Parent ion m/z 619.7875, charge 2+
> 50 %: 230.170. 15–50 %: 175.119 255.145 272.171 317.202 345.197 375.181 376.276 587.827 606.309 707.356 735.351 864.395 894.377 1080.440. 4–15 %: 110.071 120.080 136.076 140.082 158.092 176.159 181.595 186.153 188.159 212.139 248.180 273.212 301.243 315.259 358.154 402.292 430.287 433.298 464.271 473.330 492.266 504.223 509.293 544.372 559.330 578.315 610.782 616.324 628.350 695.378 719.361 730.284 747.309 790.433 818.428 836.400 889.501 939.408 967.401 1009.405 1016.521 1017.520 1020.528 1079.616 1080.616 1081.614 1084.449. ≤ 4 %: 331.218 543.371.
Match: (tmt)-DFNEECPR
Assignment confidence: near certain, 99%
Modified residues: a TMT 6/10/11-plex tag on the N-terminus | Mass error: +0.3 ppm | Cleavages seen: 7 of 7 | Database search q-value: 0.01 | Protein: Scaffold protein ILK (ILK, I3L9C8)
Explained peaks: 120.080 [immonium F] | 158.092 [y1-NH3] | 175.119 [y1] | 230.170 [cleaved tag] | 255.145 [y2-NH3] | 272.171 [y2] | 317.202 [a1] | 345.197 [b1] | 358.154 [y3-NH3] | 375.181 [y3] | 464.271 [a2] | 492.266 [b2] | 504.223 [y4] | 578.315 [a3] | 606.309 [b3] | 610.782 [precursor-H2O^2+] | 707.356 [a4] | 730.284 [y6-NH3] | 735.351 [b4] | 747.309 [y6] | 836.400 [a5] | 864.395 [b5] | 894.377 [y7] | 939.408 [a6] | 967.401 [b6]

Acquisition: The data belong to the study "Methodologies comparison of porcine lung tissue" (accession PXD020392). The sample under study is from Sus scrofa domesticus. The sample: material: lung tissue; tmt mix: control and hydrogen sulfide inhalation lung samples; fraction: fraction 4. The protease here was trypsin. Fragment spectra were generated by HCD and measured on Orbitrap Fusion Lumos.